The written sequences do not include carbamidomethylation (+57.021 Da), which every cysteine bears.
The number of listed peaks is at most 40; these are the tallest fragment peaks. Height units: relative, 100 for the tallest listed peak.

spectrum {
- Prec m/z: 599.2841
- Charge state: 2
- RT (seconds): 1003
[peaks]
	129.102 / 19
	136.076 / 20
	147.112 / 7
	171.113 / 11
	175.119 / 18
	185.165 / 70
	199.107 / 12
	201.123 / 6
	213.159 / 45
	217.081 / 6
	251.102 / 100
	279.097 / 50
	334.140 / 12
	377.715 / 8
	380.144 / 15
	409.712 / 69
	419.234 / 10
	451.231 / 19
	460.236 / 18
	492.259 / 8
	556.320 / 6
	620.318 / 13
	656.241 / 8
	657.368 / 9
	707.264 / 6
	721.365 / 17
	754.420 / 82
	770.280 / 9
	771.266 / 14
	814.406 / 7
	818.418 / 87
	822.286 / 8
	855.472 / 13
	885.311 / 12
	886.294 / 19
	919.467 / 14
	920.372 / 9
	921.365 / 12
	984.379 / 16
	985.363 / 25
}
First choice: DYTPTQM(+15.99)AVR [99%]
Precursor mass error: +3.4 ppm | Share of listed intensity explained: 65% | Order not fixed by the main ion series: D1-Y2, M7-V9
Ions assigned:
251.102,a2
818.418,y7
754.420,y7-CH4SO
409.712,y7 2+
279.097,b2
136.076,immonium Y
451.231,y8-H2O 2+
175.119,y1
460.236,y8 2+
721.365,y6
380.144,b3
919.467,y8
620.318,y5
855.472,y8-CH4SO
199.107,internal-TP
171.113,internal-AV
657.368,y6-CH4SO
377.715,y7-CH4SO 2+
492.259,y4
556.320,y5-CH4SO

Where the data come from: Proteins were digested with trypsin. Tandem mass spectra were obtained by HCD.